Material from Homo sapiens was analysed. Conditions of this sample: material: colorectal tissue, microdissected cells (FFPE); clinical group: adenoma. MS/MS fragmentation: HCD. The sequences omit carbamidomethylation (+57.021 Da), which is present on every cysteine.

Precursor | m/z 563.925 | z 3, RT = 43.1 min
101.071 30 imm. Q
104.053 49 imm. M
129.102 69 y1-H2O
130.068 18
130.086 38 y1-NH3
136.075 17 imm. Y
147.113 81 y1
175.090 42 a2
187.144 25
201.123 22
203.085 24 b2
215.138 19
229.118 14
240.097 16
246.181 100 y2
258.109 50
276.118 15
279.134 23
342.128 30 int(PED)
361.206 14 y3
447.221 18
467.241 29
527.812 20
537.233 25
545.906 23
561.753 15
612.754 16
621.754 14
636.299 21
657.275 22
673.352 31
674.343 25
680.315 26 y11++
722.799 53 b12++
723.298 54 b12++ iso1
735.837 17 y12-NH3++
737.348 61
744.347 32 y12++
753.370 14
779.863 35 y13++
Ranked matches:
#1 MAQYNRHDSPEDVK [confident, 99%]
Mods: none | Chemical formula: C70H108N22O25S | Calculated monoisotopic mass: 1688.7577 Da | Matched intensity: 57% | Bond coverage: 6 of 13 | Species: Homo sapiens